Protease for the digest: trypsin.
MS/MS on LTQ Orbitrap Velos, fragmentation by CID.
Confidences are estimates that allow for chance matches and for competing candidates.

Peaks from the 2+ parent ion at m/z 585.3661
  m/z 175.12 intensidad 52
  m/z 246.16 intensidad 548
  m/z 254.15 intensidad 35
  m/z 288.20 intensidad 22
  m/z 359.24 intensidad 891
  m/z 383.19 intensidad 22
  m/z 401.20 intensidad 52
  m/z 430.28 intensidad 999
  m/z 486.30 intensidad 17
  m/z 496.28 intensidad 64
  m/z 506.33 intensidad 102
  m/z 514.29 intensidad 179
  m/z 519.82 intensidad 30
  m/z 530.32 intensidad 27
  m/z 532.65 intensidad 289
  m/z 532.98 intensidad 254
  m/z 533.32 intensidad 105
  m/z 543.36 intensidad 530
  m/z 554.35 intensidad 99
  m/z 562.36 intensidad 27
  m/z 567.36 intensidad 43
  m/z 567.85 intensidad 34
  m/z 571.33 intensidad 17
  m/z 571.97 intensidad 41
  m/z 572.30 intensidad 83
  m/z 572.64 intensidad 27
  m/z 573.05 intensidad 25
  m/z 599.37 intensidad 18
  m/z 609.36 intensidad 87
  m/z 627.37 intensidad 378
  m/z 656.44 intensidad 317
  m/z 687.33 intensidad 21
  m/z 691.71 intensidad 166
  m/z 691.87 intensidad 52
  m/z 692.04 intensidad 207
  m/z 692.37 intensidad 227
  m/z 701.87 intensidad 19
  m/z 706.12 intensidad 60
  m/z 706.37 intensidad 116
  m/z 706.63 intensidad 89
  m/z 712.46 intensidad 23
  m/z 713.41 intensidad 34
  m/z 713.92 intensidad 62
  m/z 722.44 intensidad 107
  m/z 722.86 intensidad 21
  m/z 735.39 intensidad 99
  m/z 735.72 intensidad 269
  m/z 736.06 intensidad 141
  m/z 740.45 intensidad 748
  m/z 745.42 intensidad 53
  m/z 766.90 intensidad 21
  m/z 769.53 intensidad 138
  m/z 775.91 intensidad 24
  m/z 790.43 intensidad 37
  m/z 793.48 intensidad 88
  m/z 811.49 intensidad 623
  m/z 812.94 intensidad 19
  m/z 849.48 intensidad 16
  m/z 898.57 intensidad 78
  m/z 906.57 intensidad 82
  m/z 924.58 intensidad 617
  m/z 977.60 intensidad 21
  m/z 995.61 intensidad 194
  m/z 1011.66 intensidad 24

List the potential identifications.
GTLELLLALAR
Certainty: high

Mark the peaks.
y(1) = 175.12, y(2) = 246.16, b(3)-H2O = 254.15, y(3) = 359.24, b(4)-H2O = 383.19, b(4) = 401.20, y(4) = 430.28, b(5)-H2O = 496.28, y(9)²⁺ = 506.33, b(5) = 514.29, y(5) = 543.36, b(6)-H2O = 609.36, b(6) = 627.37, y(6) = 656.44, a(7) = 712.46, b(7)-H2O = 722.44, b(7) = 740.45, y(7) = 769.53, b(8)-H2O = 793.48, b(8) = 811.49, y(8) = 898.57, b(9)-H2O = 906.57, b(9) = 924.58, b(10)-H2O = 977.60, b(10) = 995.61, y(9) = 1011.66

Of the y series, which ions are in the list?
y1, y2, y3, y4, y5, y6, y7, y8 and y9.

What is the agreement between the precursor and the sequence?
From the calculated m/z, 585.3663, an error of -0.3 ppm follows.

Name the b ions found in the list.
b4, b5, b6, b7, b8, b9 and b10.